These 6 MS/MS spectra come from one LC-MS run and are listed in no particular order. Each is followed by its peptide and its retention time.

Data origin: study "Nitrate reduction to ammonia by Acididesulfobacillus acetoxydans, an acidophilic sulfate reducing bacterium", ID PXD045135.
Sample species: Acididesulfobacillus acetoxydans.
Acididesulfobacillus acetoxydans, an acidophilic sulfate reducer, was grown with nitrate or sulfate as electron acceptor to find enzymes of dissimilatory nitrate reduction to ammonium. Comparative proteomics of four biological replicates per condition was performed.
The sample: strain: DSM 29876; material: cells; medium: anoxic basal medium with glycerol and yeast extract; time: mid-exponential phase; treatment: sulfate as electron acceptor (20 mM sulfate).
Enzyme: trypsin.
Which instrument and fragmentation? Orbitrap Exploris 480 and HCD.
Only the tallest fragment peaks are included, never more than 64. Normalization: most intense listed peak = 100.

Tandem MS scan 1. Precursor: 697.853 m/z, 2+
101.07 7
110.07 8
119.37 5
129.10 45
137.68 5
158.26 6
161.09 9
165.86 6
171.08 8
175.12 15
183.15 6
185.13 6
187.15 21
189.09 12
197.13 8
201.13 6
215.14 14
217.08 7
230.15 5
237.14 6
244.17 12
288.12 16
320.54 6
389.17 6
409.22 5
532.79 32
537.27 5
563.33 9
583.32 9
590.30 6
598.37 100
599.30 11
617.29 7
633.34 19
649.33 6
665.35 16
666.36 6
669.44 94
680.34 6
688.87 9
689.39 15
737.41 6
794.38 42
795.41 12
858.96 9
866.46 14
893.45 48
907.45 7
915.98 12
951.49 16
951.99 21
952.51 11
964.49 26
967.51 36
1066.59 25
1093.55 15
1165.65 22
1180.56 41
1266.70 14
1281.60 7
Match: LTSEAVEQQYAR
Estimated probability: 99%
Peak assignments: 101.07 [immonium Q] | 175.12 [y1+] | 187.15 [a2+] | 197.13 [b2-H2O+] | 215.14 [b2+] | 288.12 [internal SEA] | 389.17 [y6-NH3++] | 409.22 [y3+] | 537.27 [y4+] | 665.35 [y5+] | 794.38 [y6+] | 893.45 [y7+] | 964.49 [y8+] | 1180.56 [y10+] | 1281.60 [y11+]
Likely also present: KTVVTGVEMFRK/2 at m/z 697.90, with 230.15 [b2+] | 866.46 [y7+] | 967.51 [y8+] | 1165.65 [y10+] | 1266.70 [y11+]
Elution time: 15.2 minutes

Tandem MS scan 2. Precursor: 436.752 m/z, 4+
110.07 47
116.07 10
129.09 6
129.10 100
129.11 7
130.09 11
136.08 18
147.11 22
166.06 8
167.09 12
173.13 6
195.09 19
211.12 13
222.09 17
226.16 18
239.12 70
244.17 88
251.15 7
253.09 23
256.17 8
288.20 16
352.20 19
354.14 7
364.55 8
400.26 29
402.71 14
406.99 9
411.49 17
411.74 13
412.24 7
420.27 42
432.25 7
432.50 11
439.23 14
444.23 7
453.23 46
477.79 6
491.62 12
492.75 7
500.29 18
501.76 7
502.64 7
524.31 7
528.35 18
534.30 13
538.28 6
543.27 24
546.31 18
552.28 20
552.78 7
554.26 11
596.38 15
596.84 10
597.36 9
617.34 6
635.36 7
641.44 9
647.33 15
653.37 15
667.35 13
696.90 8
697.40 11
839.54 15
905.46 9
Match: THLSLTHDPTLKGVPK
Estimated probability: 99%
Peak assignments: 110.07 [immonium H] | 129.10 [y1-H2O+] | 130.09 [y1-NH3+] | 147.11 [y1+] | 211.12 [a2+] | 226.16 [y2-H2O+] | 239.12 [b2+] | 244.17 [y2+] | 251.15 [internal HL] | 253.09 [internal HD] | 256.17 [y5-NH3++] | 352.20 [b3+] | 354.14 [internal THD] | 364.55 [y10+++] | 400.26 [y4+] | 411.49 [y15++++] | 411.74 [y15++++ M+1] | 420.27 [y8++] | 432.25 [parent-H2O++++] | 432.50 [parent-NH3++++] | 439.23 [b4+] | 444.23 [b8-H2O++] | 453.23 [b8++] | 477.79 [y9++] | 492.75 [b9-H2O++] | 501.76 [b9++] | 502.64 [y14+++] | 528.35 [y5+] | 534.30 [b5-H2O+] | 543.27 [b10-H2O++] | 546.31 [y10++] | 552.28 [b10++] | 596.38 [internal PTLKGV] | 596.84 [y11++] | 635.36 [b6-H2O+] | 641.44 [y6+] | 653.37 [b6+] | 696.90 [y13++] | 697.40 [y13++ M+1] | 839.54 [y8+] | 905.46 [b8+]
Elution time: 15.1 minutes

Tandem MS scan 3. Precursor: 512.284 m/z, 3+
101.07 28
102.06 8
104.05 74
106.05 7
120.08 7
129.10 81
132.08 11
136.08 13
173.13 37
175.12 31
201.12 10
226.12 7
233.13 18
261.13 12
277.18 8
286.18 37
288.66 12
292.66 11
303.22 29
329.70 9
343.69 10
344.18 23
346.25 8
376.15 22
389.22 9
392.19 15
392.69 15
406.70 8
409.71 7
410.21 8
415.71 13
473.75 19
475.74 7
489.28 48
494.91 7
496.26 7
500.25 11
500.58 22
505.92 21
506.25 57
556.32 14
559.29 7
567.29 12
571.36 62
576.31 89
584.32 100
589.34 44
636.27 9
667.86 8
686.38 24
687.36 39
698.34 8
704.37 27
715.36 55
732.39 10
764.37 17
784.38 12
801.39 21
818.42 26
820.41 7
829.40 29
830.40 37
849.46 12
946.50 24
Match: SLKPYPYDPQKAK
Estimated probability: 99%
Peak assignments: 101.07 [immonium Q] | 129.10 [y1-H2O+] | 136.08 [immonium Y] | 173.13 [a2+] | 201.12 [b2+] | 286.18 [y5++] | 343.69 [b6++] | 346.25 [y3+] | 376.15 [internal PYD] | 389.22 [internal KPY] | 473.75 [y8++] | 571.36 [y5+] | 589.34 [b5+] | 636.27 [internal PYPYD] | 667.86 [y11++] | 686.38 [b6+] | 849.46 [b7+] | 946.50 [y8+]
Elution time: 10.7 minutes

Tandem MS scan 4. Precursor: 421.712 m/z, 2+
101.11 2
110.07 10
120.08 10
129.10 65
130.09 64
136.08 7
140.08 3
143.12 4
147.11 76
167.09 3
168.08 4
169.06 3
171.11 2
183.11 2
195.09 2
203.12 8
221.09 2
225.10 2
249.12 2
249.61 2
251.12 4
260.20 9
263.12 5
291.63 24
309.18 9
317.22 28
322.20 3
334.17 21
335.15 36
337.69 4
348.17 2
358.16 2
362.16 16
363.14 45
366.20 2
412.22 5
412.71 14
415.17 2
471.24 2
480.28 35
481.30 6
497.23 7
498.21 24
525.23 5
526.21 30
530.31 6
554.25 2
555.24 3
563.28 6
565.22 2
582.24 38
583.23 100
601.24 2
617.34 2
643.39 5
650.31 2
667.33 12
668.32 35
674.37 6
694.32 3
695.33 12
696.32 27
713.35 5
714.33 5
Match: (-17.03)-QGGHYGIK
Estimated probability: 99%
Peak assignments: 101.11 [immonium K] | 110.07 [immonium H] | 129.10 [y1-H2O+] | 130.09 [y1-NH3+] | 136.08 [immonium Y] | 143.12 [internal GI-CO] | 147.11 [y1+] | 167.09 [internal GH-CO] | 169.06 [b2+] | 171.11 [internal GI] | 195.09 [internal GH] | 221.09 [internal YG] | 260.20 [y2+] | 309.18 [y5++] | 317.22 [y3+] | 335.15 [a4+] | 337.69 [y6++] | 358.16 [internal GHY] | 363.14 [b4+] | 366.20 [y7++] | 412.71 [parent-H2O++] | 415.17 [internal GGHY] | 471.24 [internal HYGI] | 480.28 [y4+] | 498.21 [a5+] | 526.21 [b5+] | 555.24 [a6+] | 565.22 [b6-H2O+] | 583.23 [b6+] | 617.34 [y5+] | 668.32 [a7+] | 674.37 [y6+] | 696.32 [b7+]
Elution time: 5.8 minutes

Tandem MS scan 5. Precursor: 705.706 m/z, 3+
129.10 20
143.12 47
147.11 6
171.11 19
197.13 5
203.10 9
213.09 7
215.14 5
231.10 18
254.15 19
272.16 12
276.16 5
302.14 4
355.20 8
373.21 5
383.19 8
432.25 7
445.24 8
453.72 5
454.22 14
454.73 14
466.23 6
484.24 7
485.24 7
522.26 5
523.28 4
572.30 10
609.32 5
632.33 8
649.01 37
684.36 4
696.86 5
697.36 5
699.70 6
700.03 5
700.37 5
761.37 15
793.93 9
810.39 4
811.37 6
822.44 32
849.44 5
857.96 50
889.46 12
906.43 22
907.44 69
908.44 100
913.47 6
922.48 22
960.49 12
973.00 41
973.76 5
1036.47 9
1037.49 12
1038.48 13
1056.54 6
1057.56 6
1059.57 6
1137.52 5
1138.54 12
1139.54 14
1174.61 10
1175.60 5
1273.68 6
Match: GITEAGGQKVDVAKEAEGVEK
Estimated probability: 99%
Peak assignments: 129.10 [y1-H2O+] | 143.12 [a2+] | 147.11 [y1+] | 171.11 [b2+] | 197.13 [internal IT-H2O] | 203.10 [internal TE-CO] | 213.09 [internal TE-H2O] | 215.14 [internal IT] | 231.10 [internal TE] | 254.15 [b3-H2O+] | 272.16 [b3+] | 276.16 [y2+] | 302.14 [internal TEA] | 383.19 [b4-H2O+] | 432.25 [y4+] | 445.24 [y8++] | 454.22 [b5-H2O+] | 632.33 [y6+] | 649.01 [y19+++] | 699.70 [parent-H2O+++] | 700.03 [parent-NH3+++] | 761.37 [y7+] | 793.93 [y15++] | 822.44 [y16++] | 849.44 [y17-NH3++] | 857.96 [y17++] | 889.46 [y8+] | 913.47 [y18-H2O++] | 922.48 [y18++] | 960.49 [y9+] | 973.00 [y19++] | 1056.54 [b11+] | 1059.57 [y10+] | 1174.61 [y11+] | 1273.68 [y12+]
Elution time: 15.1 minutes

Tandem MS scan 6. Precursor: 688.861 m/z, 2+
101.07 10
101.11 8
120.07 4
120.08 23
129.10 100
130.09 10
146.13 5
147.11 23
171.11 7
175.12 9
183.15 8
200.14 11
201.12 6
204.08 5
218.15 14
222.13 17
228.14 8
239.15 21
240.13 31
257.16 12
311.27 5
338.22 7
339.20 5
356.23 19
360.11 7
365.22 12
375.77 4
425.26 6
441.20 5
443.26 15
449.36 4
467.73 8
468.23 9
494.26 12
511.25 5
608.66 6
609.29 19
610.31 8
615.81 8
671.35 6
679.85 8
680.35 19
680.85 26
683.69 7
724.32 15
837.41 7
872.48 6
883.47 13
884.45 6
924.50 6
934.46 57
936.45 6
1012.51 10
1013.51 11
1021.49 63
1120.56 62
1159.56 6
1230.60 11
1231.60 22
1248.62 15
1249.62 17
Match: KQVSPLDDEFAK
Estimated probability: 99%
Peak assignments: 101.07 [immonium Q] | 101.11 [a1+] | 120.08 [immonium F] | 129.10 [y1-H2O+] | 130.09 [y1-NH3+] | 147.11 [y1+] | 200.14 [y2-H2O+] | 201.12 [y2-NH3+] | 218.15 [y2+] | 228.14 [internal QV] | 239.15 [b2-H2O+] | 240.13 [b2-NH3+] | 257.16 [b2+] | 338.22 [b3-H2O+] | 339.20 [b3-NH3+] | 356.23 [b3+] | 360.11 [internal DDE] | 365.22 [y3+] | 425.26 [b4-H2O+] | 441.20 [internal PLDD] | 443.26 [b4+] | 467.73 [y8++] | 468.23 [y8++ M+1] | 494.26 [y4+] | 511.25 [y9++] | 609.29 [y5+] | 615.81 [b11++] | 679.85 [parent-H2O++] | 680.35 [parent-NH3++] | 724.32 [y6+] | 837.41 [y7+] | 883.47 [b8+] | 934.46 [y8+] | 1012.51 [b9+] | 1013.51 [b9+ M+1] | 1021.49 [y9+] | 1120.56 [y10+] | 1159.56 [b10+] | 1230.60 [b11+] | 1231.60 [y11-NH3+] | 1248.62 [y11+] | 1249.62 [y11+ M+1]
Elution time: 16.9 minutes